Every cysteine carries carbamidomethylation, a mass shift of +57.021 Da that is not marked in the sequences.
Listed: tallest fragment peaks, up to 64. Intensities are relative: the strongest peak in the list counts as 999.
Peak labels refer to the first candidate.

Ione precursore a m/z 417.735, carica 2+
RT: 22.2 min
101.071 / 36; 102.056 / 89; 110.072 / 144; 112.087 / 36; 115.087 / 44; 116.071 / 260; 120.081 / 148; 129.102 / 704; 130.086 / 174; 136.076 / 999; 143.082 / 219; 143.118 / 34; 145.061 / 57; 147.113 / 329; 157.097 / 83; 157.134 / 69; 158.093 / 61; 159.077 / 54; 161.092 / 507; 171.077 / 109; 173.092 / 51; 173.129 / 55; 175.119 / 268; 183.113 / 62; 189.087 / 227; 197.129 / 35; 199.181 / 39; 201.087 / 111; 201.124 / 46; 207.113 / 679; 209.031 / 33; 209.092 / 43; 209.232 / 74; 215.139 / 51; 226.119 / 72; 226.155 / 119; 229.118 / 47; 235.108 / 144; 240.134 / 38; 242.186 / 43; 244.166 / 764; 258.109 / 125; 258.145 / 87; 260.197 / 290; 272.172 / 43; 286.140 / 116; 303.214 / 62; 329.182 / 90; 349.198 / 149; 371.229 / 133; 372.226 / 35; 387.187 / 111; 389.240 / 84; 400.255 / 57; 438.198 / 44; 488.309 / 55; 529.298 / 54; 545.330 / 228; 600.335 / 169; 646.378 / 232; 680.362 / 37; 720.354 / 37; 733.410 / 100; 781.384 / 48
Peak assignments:
129.102 y1-H2O
161.092 a2
147.113 y1
260.197 y2
646.378 y6
545.330 y5
189.087 b2
130.086 y1-NH3
371.229 y3-H2O
286.140 int. GVE
387.187 int. TGVE
171.077 b2-H2O
733.410 y7
102.056 E immonium
258.145 int. TGV
389.240 y3
488.309 y4
242.186 y2-H2O
240.134 int. TGV-H2O
Best match: TSTGVELK (90%)
Mods: none; Calculated monoisotopic mass: 833.4494 Da; Backbone bonds with an ion: 7 of 7; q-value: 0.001; Observed mass: 833.455 Da

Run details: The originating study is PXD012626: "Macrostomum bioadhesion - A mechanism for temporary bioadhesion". Sample species: Macrostomum lignano. Recorded for this sample: strain: DV1. The protease here was trypsin. The measurements used Q Exactive as the mass spectrometer and HCD for fragmentation.